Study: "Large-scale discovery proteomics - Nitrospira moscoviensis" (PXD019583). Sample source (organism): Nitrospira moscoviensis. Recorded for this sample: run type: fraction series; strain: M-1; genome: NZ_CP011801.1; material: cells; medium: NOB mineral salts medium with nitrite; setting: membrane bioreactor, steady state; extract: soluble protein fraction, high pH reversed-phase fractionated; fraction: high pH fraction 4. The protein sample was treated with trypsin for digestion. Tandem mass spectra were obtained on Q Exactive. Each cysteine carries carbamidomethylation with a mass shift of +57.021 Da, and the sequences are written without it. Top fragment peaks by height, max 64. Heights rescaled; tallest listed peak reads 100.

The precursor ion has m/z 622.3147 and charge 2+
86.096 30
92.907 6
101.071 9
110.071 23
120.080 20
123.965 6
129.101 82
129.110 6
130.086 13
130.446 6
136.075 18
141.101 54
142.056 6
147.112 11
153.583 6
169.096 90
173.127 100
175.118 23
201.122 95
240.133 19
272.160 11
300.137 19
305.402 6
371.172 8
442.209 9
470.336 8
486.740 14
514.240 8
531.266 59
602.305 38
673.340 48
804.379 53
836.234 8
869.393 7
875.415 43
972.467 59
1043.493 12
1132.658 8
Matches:
  TVAPAMAAPMQR	99%
Elemental formula: C52H90N16O15S2
Monoisotopic mass: 1242.6213 Da
Intensity explained: 74%
Protein: ATPase (AAA+ superfamily) (NITMOv2_3901, A0A0K2GH46)
Observed mass: 1242.615 Da
Order not shown by the fragments: T1-V2, P9-Q11
Assignments:
86.096 30 ?
92.907 6 ?
101.071 9 imm Q
110.071 23 ?
120.080 20 ?
123.965 6 ?
129.101 82 ?
129.110 6 ?
130.086 13 ?
130.446 6 ?
136.075 18 ?
141.101 54 int AP-CO
142.056 6 ?
147.112 11 ?
153.583 6 ?
169.096 90 int AP
173.127 100 a2
175.118 23 y1
201.122 95 b2
240.133 19 int APA
272.160 11 b3
300.137 19 int PAM
305.402 6 ?
371.172 8 int APAM
442.209 9 int PAMAA
470.336 8 ?
486.740 14 y9²⁺
514.240 8 y4-NH3
531.266 59 y4
602.305 38 y5
673.340 48 y6
804.379 53 y7
836.234 8 ?
869.393 7 ?
875.415 43 y8
972.467 59 y9
1043.493 12 y10
1132.658 8 ?